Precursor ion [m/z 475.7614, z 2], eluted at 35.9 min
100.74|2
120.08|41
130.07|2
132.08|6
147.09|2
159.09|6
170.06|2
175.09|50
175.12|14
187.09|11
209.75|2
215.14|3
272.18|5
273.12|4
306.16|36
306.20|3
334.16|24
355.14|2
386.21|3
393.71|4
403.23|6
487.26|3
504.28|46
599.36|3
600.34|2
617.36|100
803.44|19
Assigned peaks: {"imm(F)": 120.08, "imm(W)": 159.09, "y(1)": 175.12, "int. IT": 215.14, "y(2)-NH3": 273.12, "a(2)": 306.16, "b(2)": 334.16, "y(3)-NH3": 386.21, "y(6)-NH3 2+": 393.71, "y(3)": 403.23, "y(4)-NH3": 487.26, "y(4)": 504.28, "y(5)-H2O": 599.36, "y(5)-NH3": 600.34, "y(5)": 617.36, "y(6)": 803.44}
Best candidate: FWITLDR
Probability correct: 99%
PTMs: none
Elemental formula: C46H67N11O11
Backbone bonds with an ion: 5 of 6
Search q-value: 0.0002
Order not fixed by the main ion series: L5-D6

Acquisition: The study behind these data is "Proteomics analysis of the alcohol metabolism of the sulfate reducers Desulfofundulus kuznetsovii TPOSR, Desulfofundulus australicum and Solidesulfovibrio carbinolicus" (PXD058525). Sample conditions: material: cells; genotype: wild type; treatment: electron donor: methanol; dose: 20 mM; medium: sulfate basal medium with cobalt and vitamin B12; time: mid-exponential phase. Proteolytic enzyme: trypsin. The spectra come from Orbitrap Exploris 480, and fragmentation was by HCD.